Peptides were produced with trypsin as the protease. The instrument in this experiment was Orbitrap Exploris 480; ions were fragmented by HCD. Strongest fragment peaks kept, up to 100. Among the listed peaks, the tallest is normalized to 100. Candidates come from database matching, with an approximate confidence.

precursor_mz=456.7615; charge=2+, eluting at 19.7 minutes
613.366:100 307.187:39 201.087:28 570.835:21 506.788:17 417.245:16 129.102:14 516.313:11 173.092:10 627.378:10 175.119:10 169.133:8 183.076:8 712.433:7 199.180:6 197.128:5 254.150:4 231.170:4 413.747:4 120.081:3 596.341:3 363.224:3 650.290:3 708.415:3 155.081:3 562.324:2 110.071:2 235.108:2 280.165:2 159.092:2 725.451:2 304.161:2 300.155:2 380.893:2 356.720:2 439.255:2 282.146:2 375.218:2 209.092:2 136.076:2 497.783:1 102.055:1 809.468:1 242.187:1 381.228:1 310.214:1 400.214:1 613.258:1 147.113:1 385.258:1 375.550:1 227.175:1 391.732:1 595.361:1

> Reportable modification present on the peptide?
Negative.

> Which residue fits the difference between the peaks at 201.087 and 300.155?
For a gap of 99.068, the match is valine (V), with residue mass 99.068.

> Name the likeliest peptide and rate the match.
EAVPVLER [firm]

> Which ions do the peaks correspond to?
102.055 -> a1, 169.133 -> internal-VP-CO, 173.092 -> a2, 175.119 -> y1, 183.076 -> b2-H2O, 197.128 -> internal-VP, 201.087 -> b2, 282.146 -> b3-H2O, 300.155 -> b3, 304.161 -> y2, 307.187 -> y5 2+, 310.214 -> internal-PVL, 356.720 -> y6 2+, 400.214 -> y3-NH3, 417.245 -> y3, 439.255 -> internal-PVLE, 516.313 -> y4, 595.361 -> y5-H2O, 596.341 -> y5-NH3, 613.366 -> y5, 712.433 -> y6

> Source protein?
Tetratricopeptide TPR_2 repeat protein (Amuc_0544, B2UP12), residues 477 to 484.

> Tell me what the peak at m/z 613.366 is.
The m/z 613.366 peak is y5, meaning the last 5 residues (PVLER), charge 1+.